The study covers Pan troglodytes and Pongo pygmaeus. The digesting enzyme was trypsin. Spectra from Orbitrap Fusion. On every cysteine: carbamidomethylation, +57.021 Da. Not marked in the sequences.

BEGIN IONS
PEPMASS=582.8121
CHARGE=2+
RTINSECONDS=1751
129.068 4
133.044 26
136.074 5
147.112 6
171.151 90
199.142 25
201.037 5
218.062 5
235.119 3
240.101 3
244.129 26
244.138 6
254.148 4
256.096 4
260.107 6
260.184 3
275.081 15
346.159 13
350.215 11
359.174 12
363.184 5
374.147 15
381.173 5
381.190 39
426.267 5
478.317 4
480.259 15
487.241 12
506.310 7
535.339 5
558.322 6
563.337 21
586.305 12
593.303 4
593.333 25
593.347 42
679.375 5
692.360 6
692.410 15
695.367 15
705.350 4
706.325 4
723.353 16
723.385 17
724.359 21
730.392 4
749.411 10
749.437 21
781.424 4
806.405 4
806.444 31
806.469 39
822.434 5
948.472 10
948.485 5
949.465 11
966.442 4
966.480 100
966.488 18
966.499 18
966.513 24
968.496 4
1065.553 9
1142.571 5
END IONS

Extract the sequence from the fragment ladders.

Since the precursor at m/z 582.8121 has charge 2+, its neutral mass is 1163.610 Da.

The y ions, taken from the C-terminus, build up from water plus a proton (19.018):
y2 244.129: +225.111 = a gap, perhaps P + Q
y3 381.190: +137.061 = H
y4 480.259: +99.069 = V
y5 593.347: +113.088 = L/I
y6 692.410: +99.063 = V
y7 749.437: +57.027 = G
y8 806.444: +57.007 = G
y9 966.480: +160.036 = C(+57.02)
y10 1065.553: +99.073 = V
Going from the last y ion to the whole peptide (MH+): 99.06 = V

In the b series, reading runs from the N-terminus and begins at a proton (1.007):
b2 199.142: +198.135 = maybe V + V
b3 359.174: +160.032 = C(+57.02)

Combined: VVCGGVLVH[225.111 Da]. These steps give only the mass of each gap. L stands for leucine or isoleucine, which have the same mass.

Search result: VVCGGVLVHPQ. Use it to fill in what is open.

Gap 225.111 -> PQ (225.111)
The peptide's calculated mass is 1163.612 Da.

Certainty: 99%
Ion assignments: 244.129 (y2) | 381.190 (y3) | 480.259 (y4) | 593.347 (y5) | 692.410 (y6) | 749.437 (y7) | 806.444 (y8) | 966.480 (y9) | 1065.553 (y10) | 199.142 (b2) | 359.174 (b3) | 949.465 (y9-17) | 171.151 (a2) | 235.119 (int HP) | 260.107 (int VC) | 275.081 (int CGG) | 374.147 (int VCGG) | 133.044 (imm C(cam))